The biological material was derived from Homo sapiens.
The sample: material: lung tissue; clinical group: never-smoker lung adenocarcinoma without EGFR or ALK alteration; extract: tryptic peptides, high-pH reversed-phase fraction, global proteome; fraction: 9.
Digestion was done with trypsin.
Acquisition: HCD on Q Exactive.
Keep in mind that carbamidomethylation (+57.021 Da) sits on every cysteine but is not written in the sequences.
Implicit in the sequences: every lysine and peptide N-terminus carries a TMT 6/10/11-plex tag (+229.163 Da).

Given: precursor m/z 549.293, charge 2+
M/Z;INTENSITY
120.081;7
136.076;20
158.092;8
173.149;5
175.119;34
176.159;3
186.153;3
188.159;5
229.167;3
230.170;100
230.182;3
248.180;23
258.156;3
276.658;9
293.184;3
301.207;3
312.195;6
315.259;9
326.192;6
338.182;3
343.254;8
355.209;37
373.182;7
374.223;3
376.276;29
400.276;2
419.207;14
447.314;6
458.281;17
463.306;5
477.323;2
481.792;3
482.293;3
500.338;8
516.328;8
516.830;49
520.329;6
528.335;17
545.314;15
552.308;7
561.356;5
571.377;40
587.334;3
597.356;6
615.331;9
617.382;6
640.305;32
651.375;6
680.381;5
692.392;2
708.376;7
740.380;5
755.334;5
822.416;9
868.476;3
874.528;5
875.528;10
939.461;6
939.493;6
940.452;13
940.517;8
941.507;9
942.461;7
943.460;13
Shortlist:
1. IDSYNTR [0.99]
Modified residues: only the fixed ones
Chemical formula: C44[13C]4H77N12[15N]O16
Intensity explained: 39%
Protein: Ras association domain-containing protein 5 (RASSF5, Q8WWW0)
Position in protein: 215-221
Species: Homo sapiens
Precursor neutral mass: 1096.571 Da
Peaks accounted for: {"230.170": "cleaved tag", "175.119": "y(1)", "640.305": "y(5)", "136.076": "Y immonium", "458.281": "b(2)", "545.314": "b(3)", "822.416": "b(5)", "315.259": "a(1)", "343.254": "b(1)", "158.092": "y(1)-NH3", "708.376": "b(4)", "373.182": "y(3)-NH3", "755.334": "y(6)", "680.381": "a(4)", "258.156": "y(2)-H2O"}